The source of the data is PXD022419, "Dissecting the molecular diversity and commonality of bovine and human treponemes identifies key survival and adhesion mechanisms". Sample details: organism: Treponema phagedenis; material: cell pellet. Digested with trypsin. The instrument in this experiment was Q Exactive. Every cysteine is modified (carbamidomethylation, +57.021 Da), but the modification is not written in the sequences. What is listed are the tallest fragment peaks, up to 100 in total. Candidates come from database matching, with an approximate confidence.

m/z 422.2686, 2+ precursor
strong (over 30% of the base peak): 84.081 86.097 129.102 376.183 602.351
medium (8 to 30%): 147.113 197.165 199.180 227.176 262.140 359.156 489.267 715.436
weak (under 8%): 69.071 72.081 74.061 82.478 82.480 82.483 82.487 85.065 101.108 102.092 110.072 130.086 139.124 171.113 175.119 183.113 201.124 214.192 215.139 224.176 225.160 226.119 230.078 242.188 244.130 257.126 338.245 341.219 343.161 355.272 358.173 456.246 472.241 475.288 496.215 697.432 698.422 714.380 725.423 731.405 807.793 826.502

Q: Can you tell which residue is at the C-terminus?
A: K, that is, lysine.

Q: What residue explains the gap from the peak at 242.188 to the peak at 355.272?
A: Here the gap is 113.084, a match for leucine or isoleucine (L/I) with its residue mass of 113.084.

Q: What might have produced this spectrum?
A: KILINDK, probability 99%

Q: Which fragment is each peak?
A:
| m/z | ion |
|---|---|
| 147.11 | y1 |
| 262.14 | y2 |
| 376.18 | y3 |
| 489.27 | y4 |
| 602.35 | y5 |
| 715.44 | y6 |
| 242.19 | b2 |
| 355.27 | b3 |
| 697.43 | b6 |
| 129.10 | y1-H2O |
| 130.09 | y1-NH3 |
| 244.13 | y2-H2O |
| 358.17 | y3-H2O |
| 359.16 | y3-NH3 |
| 472.24 | y4-NH3 |
| 224.18 | b2-H2O |
| 225.16 | b2-NH3 |
| 338.25 | b3-NH3 |
| 101.11 | a1 |
| 214.19 | a2 |
| 199.18 | int(IL-CO) |
| 227.18 | int(IL) |
| 230.08 | int(ND) |
| 341.22 | int(LIN) |
| 343.16 | int(IND) |
| 456.25 | int(LIND) |
| 84.08 | immonium K-NH3 |
| 86.10 | immonium L/I |